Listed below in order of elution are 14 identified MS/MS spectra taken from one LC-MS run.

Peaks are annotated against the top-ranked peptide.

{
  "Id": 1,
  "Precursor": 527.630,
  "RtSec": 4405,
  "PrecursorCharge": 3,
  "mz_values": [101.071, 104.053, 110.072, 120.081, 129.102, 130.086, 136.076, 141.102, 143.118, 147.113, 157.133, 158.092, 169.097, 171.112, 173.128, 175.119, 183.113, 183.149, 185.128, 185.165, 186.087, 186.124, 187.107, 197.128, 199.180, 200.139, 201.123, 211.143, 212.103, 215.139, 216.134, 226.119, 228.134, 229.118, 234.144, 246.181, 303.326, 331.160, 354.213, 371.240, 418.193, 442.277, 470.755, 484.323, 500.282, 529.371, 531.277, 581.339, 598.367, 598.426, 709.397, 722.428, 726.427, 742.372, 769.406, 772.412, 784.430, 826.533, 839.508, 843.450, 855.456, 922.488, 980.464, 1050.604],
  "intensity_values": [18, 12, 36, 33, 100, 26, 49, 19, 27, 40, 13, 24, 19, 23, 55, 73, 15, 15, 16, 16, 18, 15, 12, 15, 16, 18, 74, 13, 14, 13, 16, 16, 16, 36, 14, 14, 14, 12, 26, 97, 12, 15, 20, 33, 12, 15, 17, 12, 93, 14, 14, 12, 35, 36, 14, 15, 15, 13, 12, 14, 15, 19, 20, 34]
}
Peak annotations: imm. Q at 101.071, y1-NH3 at 158.092, a2 at 173.128, y1 at 175.119, b2-H2O at 183.113, internal-IP-CO at 183.149, y3++ at 186.124, internal-PV at 197.128, internal-NL-CO at 200.139, b2 at 201.123, internal-IP at 211.143, internal-PN at 212.103, internal-SK at 216.134, internal-NL at 228.134, internal-SKD at 331.160, y3-NH3 at 354.213, y3 at 371.240, internal-SSKD at 418.193, y4 at 484.323, b5 at 531.277, y5-NH3 at 581.339, y5 at 598.367, y6-NH3 at 709.397, y6 at 726.427, b7 at 742.372, y7 at 839.508, b8 at 855.456, y9 at 1050.604
Ranked matches:
1. LSSKDPNLQNIPVR | confident, 99%

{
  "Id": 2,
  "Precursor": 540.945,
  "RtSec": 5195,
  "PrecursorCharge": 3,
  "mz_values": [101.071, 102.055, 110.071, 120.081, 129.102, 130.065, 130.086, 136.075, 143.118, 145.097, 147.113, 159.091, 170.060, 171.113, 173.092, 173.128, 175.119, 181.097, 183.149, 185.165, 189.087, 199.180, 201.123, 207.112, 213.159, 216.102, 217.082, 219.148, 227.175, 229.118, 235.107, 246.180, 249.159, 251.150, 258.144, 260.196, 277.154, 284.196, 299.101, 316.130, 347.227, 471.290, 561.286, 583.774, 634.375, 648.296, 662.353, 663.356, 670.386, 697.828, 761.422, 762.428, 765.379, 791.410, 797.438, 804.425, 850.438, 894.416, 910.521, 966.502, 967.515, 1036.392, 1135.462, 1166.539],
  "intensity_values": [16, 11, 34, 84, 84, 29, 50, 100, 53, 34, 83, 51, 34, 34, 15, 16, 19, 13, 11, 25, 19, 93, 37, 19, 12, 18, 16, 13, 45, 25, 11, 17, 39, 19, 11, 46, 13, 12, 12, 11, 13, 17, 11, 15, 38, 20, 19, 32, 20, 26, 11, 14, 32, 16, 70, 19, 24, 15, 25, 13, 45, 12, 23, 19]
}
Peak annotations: imm. E at 102.055, imm. F at 120.081, y1-H2O at 129.102, y1-NH3 at 130.086, y1 at 147.113, a2 at 199.180, b2 at 227.175, y2 at 260.196, y10++ at 583.774, y11++ at 648.296, y12++ at 697.828, y7 at 850.438, y10 at 1166.539
Ranked matches:
1. ILVENSDGFRDDLK | probable, 90%

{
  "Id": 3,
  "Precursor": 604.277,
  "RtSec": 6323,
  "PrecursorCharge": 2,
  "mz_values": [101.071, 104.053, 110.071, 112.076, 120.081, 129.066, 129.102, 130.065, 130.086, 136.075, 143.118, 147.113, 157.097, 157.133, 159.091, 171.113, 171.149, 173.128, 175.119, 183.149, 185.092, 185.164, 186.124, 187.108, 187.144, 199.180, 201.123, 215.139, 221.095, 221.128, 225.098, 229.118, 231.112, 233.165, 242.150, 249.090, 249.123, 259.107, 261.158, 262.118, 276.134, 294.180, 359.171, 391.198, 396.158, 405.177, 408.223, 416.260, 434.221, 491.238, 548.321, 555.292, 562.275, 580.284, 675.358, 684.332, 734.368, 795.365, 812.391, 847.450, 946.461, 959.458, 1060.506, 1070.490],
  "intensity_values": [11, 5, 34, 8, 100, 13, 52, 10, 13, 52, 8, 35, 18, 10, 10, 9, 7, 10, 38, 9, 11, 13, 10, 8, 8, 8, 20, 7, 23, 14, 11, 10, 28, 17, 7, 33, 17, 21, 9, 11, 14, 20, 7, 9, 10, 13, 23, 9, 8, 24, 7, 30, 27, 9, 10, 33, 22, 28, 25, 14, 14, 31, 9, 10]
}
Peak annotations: imm. Q at 101.071, imm. M at 104.053, imm. F at 120.081, y1-H2O at 129.102, y1-NH3 at 130.086, y1 at 147.113, b2-CH4SO at 185.092, a2 at 221.095, b2 at 249.090, y2 at 294.180, y3-NH3 at 391.198, b3 at 396.158, internal-FQE at 405.177, y3 at 408.223, y4 at 555.292, y5 at 684.332, y6-NH3 at 795.365, y6 at 812.391, y7 at 959.458, y8 at 1060.506
Ranked matches:
1. M[+15.9949]TFQEFNFK | confident, 99%

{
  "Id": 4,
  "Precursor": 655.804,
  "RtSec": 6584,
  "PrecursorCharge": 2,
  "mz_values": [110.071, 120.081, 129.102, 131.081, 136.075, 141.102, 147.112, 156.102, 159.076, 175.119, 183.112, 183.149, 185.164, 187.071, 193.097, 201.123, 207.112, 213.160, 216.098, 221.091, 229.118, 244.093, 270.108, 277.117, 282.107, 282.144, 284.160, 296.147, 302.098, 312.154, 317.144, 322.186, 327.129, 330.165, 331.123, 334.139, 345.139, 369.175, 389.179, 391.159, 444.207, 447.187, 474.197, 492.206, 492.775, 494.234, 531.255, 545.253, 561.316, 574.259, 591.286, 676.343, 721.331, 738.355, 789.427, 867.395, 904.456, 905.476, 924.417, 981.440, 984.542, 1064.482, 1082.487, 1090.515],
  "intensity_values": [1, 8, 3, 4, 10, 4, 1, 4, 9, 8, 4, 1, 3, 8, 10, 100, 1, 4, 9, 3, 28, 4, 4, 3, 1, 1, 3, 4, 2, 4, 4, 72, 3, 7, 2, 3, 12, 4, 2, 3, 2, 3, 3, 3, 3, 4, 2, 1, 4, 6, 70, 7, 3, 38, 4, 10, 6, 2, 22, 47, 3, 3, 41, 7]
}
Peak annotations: imm. F at 120.081, internal-TG-CO at 131.081, internal-TG at 159.076, y1 at 175.119, internal-GE at 187.071, a2 at 201.123, internal-TGG at 216.098, b2 at 229.118, internal-GGE at 244.093, internal-PGD at 270.108, internal-EF at 277.117, b3-H2O at 312.154, y2 at 322.186, b3 at 330.165, internal-GEF at 334.139, internal-TGGE at 345.139, b4-H2O at 369.175, internal-GGEF at 391.159, b5 at 444.207, y4 at 494.234, y5-NH3 at 574.259, y5 at 591.286, y6-NH3 at 721.331, y6 at 738.355, y7 at 867.395, y8 at 924.417, y9 at 981.440, y10-H2O at 1064.482, y10 at 1082.487
Ranked matches:
1. DITGGEFPGDFR | confident, 99%

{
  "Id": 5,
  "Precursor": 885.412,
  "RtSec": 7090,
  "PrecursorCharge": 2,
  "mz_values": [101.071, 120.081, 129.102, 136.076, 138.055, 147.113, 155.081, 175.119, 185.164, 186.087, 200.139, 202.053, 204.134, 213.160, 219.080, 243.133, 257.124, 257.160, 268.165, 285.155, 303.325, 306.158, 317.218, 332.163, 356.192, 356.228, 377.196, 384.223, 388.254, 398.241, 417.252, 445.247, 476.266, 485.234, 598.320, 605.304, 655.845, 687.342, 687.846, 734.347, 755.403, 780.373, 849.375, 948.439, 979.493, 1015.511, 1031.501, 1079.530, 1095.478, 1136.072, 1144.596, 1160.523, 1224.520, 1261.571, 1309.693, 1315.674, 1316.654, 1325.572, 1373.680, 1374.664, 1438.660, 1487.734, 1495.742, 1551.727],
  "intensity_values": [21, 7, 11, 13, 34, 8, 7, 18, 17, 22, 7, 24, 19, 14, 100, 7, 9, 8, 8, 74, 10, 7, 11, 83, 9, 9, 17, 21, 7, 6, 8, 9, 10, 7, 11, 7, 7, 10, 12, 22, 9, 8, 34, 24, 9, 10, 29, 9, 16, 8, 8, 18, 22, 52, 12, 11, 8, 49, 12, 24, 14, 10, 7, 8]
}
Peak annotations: b2-CH4SO at 155.081, y1 at 175.119, b2 at 219.080, b3-CH4SO at 268.165, y2 at 306.158, b3 at 332.163, y3 at 377.196, a4 at 417.252, b4 at 445.247, y4 at 476.266, y5 at 605.304, y6 at 734.347, y7 at 849.375, y8 at 948.439, y9 at 1095.478, y10-CH4SO at 1160.523, y10 at 1224.520, y11-CH4SO at 1261.571, y11 at 1325.572, y12 at 1438.660, y13-CH4SO at 1487.734, y13 at 1551.727
Ranked matches:
1. AM[+15.9949]LLTEM[+15.9949]VDEEVAMR | confident, 99%

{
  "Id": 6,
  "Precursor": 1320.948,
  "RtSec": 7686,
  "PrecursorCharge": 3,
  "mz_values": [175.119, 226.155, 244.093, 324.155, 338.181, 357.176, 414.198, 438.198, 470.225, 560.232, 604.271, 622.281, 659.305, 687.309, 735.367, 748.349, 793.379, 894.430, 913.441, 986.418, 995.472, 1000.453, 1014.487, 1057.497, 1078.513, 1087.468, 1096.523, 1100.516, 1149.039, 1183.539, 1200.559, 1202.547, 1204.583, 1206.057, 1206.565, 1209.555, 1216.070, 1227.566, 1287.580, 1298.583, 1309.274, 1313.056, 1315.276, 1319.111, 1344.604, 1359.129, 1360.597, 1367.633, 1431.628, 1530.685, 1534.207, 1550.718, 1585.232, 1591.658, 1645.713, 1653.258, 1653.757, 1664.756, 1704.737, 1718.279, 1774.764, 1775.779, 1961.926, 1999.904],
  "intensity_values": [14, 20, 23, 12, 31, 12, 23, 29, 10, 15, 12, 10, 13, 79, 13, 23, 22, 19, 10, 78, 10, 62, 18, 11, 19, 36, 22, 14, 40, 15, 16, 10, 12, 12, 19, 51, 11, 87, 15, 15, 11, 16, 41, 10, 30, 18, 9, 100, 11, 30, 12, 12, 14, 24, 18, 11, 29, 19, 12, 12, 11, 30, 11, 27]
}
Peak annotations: y1 at 175.119, internal-PK at 226.155, b2 at 244.093, internal-PPE at 324.155, y2 at 338.181, b3 at 357.176, b4 at 414.198, internal-PPEN at 438.198, internal-PKED at 470.225, internal-PPENPS at 622.281, y5 at 687.309, b7 at 793.379, b8 at 894.430, y8 at 986.418, b9 at 995.472, y17++ at 1000.453, b10-H2O at 1078.513, y9 at 1087.468, b10 at 1096.523, y19++ at 1100.516, y20++ at 1149.039, y10 at 1200.559, y21++ at 1206.057, y21++ M+1 at 1206.565, b11-H2O at 1209.555, b22++ at 1216.070, b11 at 1227.566, y11 at 1287.580, precursor-NH3+++ at 1315.276, y23++ at 1319.111, y12 at 1344.604, y24-NH3++ at 1359.129, y24++ at 1367.633, y13 at 1530.685, y27++ at 1534.207, b14 at 1550.718, y14 at 1645.713, y29++ at 1653.258, y29++ M+1 at 1653.757, b15 at 1664.756, y15 at 1774.764, b18 at 1961.926, y17 at 1999.904
Ranked matches:
1. NELGIEHTTTMPPENPSLPKEDWGSLTPSDYGEYR | confident, 99%

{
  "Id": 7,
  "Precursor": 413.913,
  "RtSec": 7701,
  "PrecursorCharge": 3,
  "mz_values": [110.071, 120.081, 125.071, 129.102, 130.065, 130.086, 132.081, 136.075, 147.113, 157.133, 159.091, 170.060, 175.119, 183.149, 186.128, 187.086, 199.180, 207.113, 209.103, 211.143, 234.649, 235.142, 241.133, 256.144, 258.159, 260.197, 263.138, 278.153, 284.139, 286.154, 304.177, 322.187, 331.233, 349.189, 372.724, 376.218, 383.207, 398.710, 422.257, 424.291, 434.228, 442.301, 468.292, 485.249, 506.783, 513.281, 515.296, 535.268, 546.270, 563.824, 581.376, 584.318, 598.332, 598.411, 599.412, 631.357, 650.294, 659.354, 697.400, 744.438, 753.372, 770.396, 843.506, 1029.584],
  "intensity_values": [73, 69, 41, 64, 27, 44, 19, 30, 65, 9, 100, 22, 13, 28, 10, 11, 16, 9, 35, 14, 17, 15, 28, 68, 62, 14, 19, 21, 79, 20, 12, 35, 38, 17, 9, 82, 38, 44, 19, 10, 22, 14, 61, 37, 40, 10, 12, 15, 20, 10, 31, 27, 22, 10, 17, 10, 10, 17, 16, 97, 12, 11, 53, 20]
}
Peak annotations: imm. H at 110.071, y1-H2O at 129.102, y1-NH3 at 130.086, imm. Y at 136.075, y1 at 147.113, imm. W at 159.091, a2 at 183.149, internal-HA at 209.103, b2 at 211.143, y4++ at 234.649, internal-VY-CO at 235.142, internal-PW-CO at 256.144, internal-WV-CO at 258.159, y2 at 260.197, internal-VY at 263.138, internal-PW at 284.139, internal-WV at 286.154, internal-LHA at 322.187, y3 at 331.233, y6++ at 372.724, y9+++ at 376.218, internal-PWV at 383.207, y7++ at 422.257, y4 at 468.292, internal-YLHA at 485.249, y8-NH3++ at 506.783, internal-VYLH at 513.281, y8++ at 515.296, internal-PWVY at 546.270, y9++ at 563.824, y5 at 581.376, a5 at 631.357, b5 at 659.354, y6 at 744.438, y7 at 843.506, y8 at 1029.584
Ranked matches:
1. LPWVYLHAIK | confident, 99%

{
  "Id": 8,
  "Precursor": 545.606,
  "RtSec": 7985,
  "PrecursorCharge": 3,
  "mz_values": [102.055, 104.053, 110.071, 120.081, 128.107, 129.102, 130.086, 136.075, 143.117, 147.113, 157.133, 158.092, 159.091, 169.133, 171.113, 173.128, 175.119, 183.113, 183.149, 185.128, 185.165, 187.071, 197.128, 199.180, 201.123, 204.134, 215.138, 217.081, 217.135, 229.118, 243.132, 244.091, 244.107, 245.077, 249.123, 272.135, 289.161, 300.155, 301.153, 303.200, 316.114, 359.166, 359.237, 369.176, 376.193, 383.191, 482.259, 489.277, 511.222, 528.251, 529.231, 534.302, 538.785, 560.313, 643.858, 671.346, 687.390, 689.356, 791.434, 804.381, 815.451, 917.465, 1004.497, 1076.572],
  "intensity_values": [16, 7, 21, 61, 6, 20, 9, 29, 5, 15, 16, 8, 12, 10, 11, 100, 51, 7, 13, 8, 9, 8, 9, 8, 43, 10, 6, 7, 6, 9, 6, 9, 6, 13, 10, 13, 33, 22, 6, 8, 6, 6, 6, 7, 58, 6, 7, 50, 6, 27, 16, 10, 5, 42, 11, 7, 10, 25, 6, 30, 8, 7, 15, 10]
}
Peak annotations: imm. E at 102.055, imm. M at 104.053, internal-LG-CO at 143.117, internal-AL-CO at 157.133, y1-NH3 at 158.092, internal-LG at 171.113, a2 at 173.128, y1 at 175.119, b2-H2O at 183.113, internal-AL at 185.128, internal-GE at 187.071, b2 at 201.123, internal-DE-CO at 217.081, internal-LD at 229.118, internal-DE at 245.077, y2-NH3 at 272.135, y2 at 289.161, internal-LGE at 300.155, internal-DEA at 316.114, y3-NH3 at 359.166, y3 at 376.193, b5-H2O at 482.259, y4 at 489.277, y5 at 560.313, y6-H2O at 671.346, y6 at 689.356, y7 at 804.381, y8 at 917.465, y9 at 1004.497
Ranked matches:
1. SILGEMSLDEALSNR | confident, 99%

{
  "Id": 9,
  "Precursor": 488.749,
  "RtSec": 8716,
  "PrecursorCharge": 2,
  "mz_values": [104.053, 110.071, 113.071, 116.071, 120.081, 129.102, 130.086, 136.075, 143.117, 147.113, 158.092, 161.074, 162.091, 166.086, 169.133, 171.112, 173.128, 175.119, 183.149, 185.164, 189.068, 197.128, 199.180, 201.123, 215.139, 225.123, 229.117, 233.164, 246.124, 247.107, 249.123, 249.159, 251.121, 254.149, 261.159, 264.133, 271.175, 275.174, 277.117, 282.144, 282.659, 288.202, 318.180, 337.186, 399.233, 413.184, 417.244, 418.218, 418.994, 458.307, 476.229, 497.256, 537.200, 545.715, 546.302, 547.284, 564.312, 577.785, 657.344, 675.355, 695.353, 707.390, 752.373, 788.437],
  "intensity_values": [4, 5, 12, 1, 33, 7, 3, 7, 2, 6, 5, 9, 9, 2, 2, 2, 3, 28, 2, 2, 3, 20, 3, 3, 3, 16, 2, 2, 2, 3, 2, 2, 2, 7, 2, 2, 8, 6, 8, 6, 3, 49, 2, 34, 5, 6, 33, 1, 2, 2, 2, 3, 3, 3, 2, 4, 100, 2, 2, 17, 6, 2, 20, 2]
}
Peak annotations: imm. M at 104.053, imm. F at 120.081, internal-LG-CO at 143.117, y1-NH3 at 158.092, internal-GM-CO at 161.074, internal-LG at 171.112, y1 at 175.119, internal-GM at 189.068, a2 at 197.128, b2 at 225.123, internal-FE-CO at 249.123, a3 at 254.149, b3-H2O at 264.133, y2-NH3 at 271.175, internal-FE at 277.117, b3 at 282.144, y4++ at 282.659, y2 at 288.202, y3-H2O at 399.233, b4 at 413.184, y3 at 417.244, y4-H2O at 546.302, y4-NH3 at 547.284, y4 at 564.312, y5 at 695.353, y6 at 752.373
Ranked matches:
1. [-17.0265]-QLGMFELR | confident, 99%

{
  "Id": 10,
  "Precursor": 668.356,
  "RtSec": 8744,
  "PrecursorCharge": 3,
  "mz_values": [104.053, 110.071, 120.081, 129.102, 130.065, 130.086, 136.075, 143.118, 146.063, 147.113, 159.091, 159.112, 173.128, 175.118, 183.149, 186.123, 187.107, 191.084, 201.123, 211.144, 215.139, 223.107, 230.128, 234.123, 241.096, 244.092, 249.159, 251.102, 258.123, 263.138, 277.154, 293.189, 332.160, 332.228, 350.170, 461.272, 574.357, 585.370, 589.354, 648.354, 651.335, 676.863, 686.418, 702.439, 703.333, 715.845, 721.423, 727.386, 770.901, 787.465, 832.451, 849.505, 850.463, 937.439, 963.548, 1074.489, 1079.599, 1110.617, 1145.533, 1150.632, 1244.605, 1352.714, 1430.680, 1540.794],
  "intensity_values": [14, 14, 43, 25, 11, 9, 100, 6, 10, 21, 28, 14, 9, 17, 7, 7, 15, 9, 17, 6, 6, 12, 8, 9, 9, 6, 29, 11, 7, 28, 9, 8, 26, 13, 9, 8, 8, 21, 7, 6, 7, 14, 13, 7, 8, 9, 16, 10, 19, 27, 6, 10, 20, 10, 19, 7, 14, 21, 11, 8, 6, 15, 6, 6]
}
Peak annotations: imm. F at 120.081, y1-H2O at 129.102, y1-NH3 at 130.086, imm. Y at 136.075, y1 at 147.113, a2 at 159.112, internal-IS-CO at 173.128, internal-GK at 186.123, b2 at 187.107, internal-IS at 201.123, internal-SY-CO at 223.107, internal-YI-CO at 249.159, internal-SY at 251.102, internal-YI at 277.154, b3-H2O at 332.160, y3 at 332.228, b3 at 350.170, y4 at 461.272, y5 at 574.357, y12++ at 648.354, b6 at 651.335, y13++ at 676.863, y6 at 721.423, y14++ at 727.386, y15++ at 770.901, y7-H2O at 832.451, y7 at 850.463, y8 at 963.548, y9 at 1110.617, y13 at 1352.714, y15 at 1540.794
Ranked matches:
1. VSYISTGGGAFLEFLEGKK | confident, 99%

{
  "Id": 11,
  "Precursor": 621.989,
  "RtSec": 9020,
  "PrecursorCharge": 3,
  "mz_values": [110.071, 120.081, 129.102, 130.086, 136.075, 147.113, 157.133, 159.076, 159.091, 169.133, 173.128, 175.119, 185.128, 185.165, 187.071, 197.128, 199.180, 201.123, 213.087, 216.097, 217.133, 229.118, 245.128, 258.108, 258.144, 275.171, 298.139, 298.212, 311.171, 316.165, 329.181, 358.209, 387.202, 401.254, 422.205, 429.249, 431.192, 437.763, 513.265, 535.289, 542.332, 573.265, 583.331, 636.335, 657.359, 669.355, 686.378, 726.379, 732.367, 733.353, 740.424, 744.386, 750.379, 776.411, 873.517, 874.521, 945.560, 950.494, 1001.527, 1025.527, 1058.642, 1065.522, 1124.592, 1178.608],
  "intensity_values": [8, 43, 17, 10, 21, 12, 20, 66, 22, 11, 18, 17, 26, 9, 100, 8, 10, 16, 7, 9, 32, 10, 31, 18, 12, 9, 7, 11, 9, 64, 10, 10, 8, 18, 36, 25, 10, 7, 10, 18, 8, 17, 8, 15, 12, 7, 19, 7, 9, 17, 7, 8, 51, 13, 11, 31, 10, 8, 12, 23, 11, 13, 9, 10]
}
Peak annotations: imm. F at 120.081, y1-H2O at 129.102, y1-NH3 at 130.086, y1 at 147.113, internal-AI-CO at 157.133, a2 at 159.076, internal-SI-CO at 173.128, internal-AI at 185.128, b2 at 187.071, internal-SI at 201.123, internal-NT at 216.097, internal-PF-CO at 217.133, internal-LD at 229.118, internal-PF at 245.128, b3 at 258.108, y2-NH3 at 258.144, y2 at 275.171, internal-AIL at 298.212, internal-INT-H2O at 311.171, internal-APF at 316.165, internal-INT at 329.181, y3-CH4SO at 358.209, internal-AAPF at 387.202, y3 at 422.205, internal-PFAI at 429.249, y4 at 535.289, internal-PFAIL at 542.332, b6 at 573.265, y5 at 636.335, internal-PFAILD at 657.359, y6-CH4SO at 686.378, y6-H2O at 732.367, y6-NH3 at 733.353, y6 at 750.379, y8 at 950.494, y9-CH4SO at 1001.527, y9 at 1065.522, y10 at 1178.608
Ranked matches:
1. DAAPFAILDSINTIM[+15.9949]QK | confident, 99%

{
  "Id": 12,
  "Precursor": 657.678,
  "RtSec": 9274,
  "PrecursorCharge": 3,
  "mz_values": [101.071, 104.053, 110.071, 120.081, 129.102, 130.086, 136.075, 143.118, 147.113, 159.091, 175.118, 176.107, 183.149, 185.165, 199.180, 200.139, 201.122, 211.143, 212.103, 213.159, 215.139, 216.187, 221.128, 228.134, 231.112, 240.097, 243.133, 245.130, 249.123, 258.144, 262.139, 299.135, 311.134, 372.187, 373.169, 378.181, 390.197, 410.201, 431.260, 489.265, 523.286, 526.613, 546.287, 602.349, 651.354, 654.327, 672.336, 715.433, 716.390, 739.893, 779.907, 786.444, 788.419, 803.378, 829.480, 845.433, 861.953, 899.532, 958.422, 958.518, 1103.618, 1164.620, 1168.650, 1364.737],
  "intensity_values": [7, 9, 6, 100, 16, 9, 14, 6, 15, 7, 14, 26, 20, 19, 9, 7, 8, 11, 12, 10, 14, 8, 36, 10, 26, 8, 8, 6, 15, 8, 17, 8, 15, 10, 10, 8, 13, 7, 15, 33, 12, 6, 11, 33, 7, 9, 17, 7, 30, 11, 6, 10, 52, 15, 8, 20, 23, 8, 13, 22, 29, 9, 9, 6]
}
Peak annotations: imm. Q at 101.071, imm. M at 104.053, y1-H2O at 129.102, y1-NH3 at 130.086, y1 at 147.113, b2-H2O at 240.097, y2-NH3 at 258.144, b3-H2O at 311.134, b4-H2O at 410.201, y4 at 431.260, b5-H2O at 523.286, y5 at 546.287, b6-H2O at 654.327, b6 at 672.336, y7 at 716.390, b7 at 803.378, y8 at 845.433, y9 at 958.518, y11 at 1168.650
Ranked matches:
1. EQAVLMMPILEGLDGVQK | probable, 90%

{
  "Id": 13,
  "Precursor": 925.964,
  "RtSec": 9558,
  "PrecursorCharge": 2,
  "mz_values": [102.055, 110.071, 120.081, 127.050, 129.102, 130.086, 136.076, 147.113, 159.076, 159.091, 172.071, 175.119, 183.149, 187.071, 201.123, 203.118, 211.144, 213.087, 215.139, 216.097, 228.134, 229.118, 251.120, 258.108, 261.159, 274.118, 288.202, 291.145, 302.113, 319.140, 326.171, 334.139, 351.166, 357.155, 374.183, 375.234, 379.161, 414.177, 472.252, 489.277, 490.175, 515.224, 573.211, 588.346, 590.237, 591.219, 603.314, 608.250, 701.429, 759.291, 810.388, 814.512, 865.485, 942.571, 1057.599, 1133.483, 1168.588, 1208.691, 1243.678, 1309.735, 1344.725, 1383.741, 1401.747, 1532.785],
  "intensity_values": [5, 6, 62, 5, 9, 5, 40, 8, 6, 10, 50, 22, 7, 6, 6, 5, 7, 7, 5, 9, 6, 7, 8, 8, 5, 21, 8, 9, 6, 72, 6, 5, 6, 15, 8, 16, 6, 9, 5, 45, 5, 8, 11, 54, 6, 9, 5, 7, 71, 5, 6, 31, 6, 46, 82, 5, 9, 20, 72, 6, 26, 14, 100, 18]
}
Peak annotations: imm. F at 120.081, internal-GT at 159.076, imm. W at 159.091, b2 at 172.071, y1 at 175.119, internal-SL at 201.123, y2 at 288.202, a3 at 291.145, b3-NH3 at 302.113, b3 at 319.140, y3 at 375.234, y4-NH3 at 472.252, y4 at 489.277, b5-NH3 at 490.175, y5 at 588.346, b6-H2O at 590.237, b6-NH3 at 591.219, b6 at 608.250, y6 at 701.429, y7 at 814.512, y8 at 942.571, y9 at 1057.599, y10 at 1243.678, y11 at 1344.725, y12-H2O at 1383.741, y12 at 1401.747, y13 at 1532.785
Ranked matches:
1. GNFMGTWDQIIVNSLR | confident, 99%

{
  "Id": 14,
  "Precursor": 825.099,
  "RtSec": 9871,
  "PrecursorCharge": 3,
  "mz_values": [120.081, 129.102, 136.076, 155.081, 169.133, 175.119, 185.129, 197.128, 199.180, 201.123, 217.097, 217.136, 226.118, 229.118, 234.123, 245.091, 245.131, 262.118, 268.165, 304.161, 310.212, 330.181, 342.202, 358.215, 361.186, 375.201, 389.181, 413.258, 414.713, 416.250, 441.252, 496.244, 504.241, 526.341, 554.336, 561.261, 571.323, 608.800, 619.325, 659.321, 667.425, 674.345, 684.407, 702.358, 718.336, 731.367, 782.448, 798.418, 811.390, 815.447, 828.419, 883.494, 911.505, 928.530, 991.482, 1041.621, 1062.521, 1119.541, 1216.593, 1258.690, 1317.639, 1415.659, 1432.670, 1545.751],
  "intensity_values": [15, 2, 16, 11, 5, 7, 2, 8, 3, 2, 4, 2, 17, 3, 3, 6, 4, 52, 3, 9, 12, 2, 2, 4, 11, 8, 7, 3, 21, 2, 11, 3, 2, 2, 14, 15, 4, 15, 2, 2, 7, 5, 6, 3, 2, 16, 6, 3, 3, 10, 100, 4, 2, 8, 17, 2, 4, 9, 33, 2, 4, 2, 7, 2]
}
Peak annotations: imm. F at 120.081, imm. Y at 136.076, internal-PG at 155.081, internal-PV-CO at 169.133, y1 at 175.119, internal-PV at 197.128, internal-ID-CO at 201.123, internal-LM-CO at 217.136, internal-PGA at 226.118, internal-ID at 229.118, a2 at 234.123, b2-NH3 at 245.091, internal-LM at 245.131, b2 at 262.118, internal-PGL at 268.165, y2 at 304.161, internal-IPV at 310.212, internal-LID at 342.202, internal-LML at 358.215, b3 at 375.201, internal-PGAY at 389.181, y8++ at 414.713, internal-PVLM at 441.252, y9++ at 496.244, y4 at 504.241, internal-PVLML at 554.336, y5 at 561.261, b5 at 571.323, y12++ at 608.800, y13++ at 659.321, y6 at 674.345, b6 at 684.407, y7 at 731.367, b7-NH3 at 798.418, y8-NH3 at 811.390, b7 at 815.447, y8 at 828.419, b8-NH3 at 911.505, b8 at 928.530, y9 at 991.482, b9 at 1041.621, y10 at 1062.521, y11 at 1119.541, y12 at 1216.593, y13 at 1317.639, y14 at 1432.670, y15 at 1545.751
Ranked matches:
1. FNIPVLMLIDTPGAYPGLGAEER | confident, 99%

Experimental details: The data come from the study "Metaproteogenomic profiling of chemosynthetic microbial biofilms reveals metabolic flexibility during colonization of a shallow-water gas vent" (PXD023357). Metaproteogenomic study of filamentous chemosynthetic microbial biofilms at a shallow-water CO2/H2S gas vent, comparing a young biofilm (grown 4 days on glass slides) with an established filament community on rocks. One sample of each stage was analysed by label-free metaproteomics, with metagenomes used for protein identification. Sample conditions: organism: microbial mat metagenome (Epsilon- and Gammaproteobacteria); material: filamentous microbial biofilm; setting: shallow-water marine gas vent, about 3 m depth; extract: total protein, Laemmli buffer and urea, in-gel trypsin digest; method: label-free nanoLC-MS/MS, C18, Q Exactive HF, data-dependent acquisition. The protease here was trypsin.